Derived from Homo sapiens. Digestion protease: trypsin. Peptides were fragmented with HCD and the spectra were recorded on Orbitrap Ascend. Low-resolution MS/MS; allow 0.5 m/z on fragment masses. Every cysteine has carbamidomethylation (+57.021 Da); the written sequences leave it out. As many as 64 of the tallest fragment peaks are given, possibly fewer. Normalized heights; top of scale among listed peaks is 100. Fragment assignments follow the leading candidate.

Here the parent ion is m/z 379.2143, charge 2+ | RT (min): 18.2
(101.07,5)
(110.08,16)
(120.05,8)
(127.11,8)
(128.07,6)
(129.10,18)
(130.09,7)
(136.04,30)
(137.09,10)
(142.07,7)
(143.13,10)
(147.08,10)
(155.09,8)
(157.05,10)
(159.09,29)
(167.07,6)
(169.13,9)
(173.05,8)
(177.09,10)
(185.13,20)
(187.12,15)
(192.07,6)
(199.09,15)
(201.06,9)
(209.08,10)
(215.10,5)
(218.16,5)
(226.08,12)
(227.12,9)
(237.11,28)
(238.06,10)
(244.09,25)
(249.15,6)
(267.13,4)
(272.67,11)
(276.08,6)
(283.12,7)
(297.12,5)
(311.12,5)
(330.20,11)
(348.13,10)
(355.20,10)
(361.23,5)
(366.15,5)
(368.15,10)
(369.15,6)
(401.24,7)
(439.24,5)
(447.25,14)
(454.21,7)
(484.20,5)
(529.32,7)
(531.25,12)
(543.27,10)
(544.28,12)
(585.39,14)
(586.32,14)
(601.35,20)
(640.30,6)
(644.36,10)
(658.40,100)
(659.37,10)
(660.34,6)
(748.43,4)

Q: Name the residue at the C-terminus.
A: Arginine, written R.

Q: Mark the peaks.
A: y1 +R(+10) (185.13), y2 +Y (348.13), y3 +V (447.25), y4 +P (544.28), y4²⁺ (272.67), y5 +G (601.35), y6 +G (658.40), b2 +VG (157.05), b4 +GP (311.12), y1-H2O (167.07), y2-H2O (330.20), y6-H2O (640.30), a2 (129.10), imm(Y) (136.04), y6+i (659.37)

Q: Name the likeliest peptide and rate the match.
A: VGGPVYR(+10), 99%